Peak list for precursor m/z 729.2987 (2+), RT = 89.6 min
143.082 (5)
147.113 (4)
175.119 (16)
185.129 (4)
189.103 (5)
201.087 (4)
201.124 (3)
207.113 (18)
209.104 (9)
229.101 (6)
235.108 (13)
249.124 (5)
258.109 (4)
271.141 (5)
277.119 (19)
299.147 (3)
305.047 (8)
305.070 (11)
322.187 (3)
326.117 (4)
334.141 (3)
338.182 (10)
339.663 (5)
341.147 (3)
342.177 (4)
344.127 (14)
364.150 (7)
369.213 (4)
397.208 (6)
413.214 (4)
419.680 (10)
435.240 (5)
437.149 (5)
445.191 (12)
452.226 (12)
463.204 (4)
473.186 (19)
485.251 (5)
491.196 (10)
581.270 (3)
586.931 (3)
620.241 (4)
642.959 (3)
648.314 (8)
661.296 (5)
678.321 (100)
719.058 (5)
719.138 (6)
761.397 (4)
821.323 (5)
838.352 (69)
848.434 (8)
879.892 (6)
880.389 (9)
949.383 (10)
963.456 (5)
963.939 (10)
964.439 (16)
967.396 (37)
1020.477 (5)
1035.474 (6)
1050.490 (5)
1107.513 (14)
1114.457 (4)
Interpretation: C[Pyro-carbamidomethyl]LSFEC[Carbamidomethyl]PENYR
Estimated confidence: favoured, 70%
Neutral mass: 1456.583 Da
Fragment annotation: 175.119 = y1 | 201.124 = LS internal | 207.113 = SF-CO internal | 229.101 = a2 | 235.108 = SF internal | 249.124 = FE-CO internal | 277.119 = FE internal | 326.117 = b3-H2O | 338.182 = y2 | 339.663 = y5++ | 341.147 = PEN internal | 344.127 = b3 | 364.150 = SFE internal | 419.680 = y6++ | 437.149 = FEC[Carbamidomethyl] internal | 452.226 = y3 | 463.204 = a4 | 473.186 = b4-H2O | 491.196 = b4 | 581.270 = y4 | 620.241 = b5 | 661.296 = y5-NH3 | 678.321 = y5 | 821.323 = y6-NH3 | 838.352 = y6 | 949.383 = y7-H2O | 967.396 = y7 | 1114.457 = y8

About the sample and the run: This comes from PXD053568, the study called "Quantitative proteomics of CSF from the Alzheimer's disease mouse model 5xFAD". Origin (species): Mus musculus. Experimental condition: material: cerebrospinal fluid. The proteins underwent trypsin digestion. Mass spectrometer: Q Exactive HF. Fragmentation method: HCD.